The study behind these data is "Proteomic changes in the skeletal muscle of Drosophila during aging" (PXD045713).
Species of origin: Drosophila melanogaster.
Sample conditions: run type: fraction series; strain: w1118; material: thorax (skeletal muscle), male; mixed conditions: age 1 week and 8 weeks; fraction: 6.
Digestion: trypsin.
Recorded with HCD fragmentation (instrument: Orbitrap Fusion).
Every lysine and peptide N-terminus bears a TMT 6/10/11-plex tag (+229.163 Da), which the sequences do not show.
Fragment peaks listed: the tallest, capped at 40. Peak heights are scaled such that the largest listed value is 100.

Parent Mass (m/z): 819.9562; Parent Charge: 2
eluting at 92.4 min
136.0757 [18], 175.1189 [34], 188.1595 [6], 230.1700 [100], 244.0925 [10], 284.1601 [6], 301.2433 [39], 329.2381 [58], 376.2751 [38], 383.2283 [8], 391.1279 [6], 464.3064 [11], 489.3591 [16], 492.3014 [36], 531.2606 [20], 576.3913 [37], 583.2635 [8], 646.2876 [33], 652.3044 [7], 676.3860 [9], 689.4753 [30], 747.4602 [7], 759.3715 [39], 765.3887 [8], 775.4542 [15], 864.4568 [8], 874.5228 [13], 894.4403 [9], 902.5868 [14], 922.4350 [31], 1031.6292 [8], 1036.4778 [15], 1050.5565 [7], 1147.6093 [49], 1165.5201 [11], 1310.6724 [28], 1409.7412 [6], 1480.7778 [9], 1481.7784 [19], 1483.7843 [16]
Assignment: VYPSVVLGGTFDR
Match confidence: firm, 99%
Molecular formula: C73[13C]4H120N17[15N]O21 | Calculated mass: 1637.8980 Da | Explained intensity: 55% | Stretches of unproven order: G8-D12
Peak labels: imm. Y (136.0757), y1 (175.1189), tag ion (230.1700), int. PSV (284.1601), a1 (301.2433), b1 (329.2381), int. PSVV (383.2283), a2 (464.3064), b2 (492.3014), y6 (652.3044), b4 (676.3860), a5 (747.4602), y7 (765.3887), b5 (775.4542), y8 (864.4568), b6 (874.5228), y10 (1050.5565), y11 (1147.6093), y12 (1310.6724)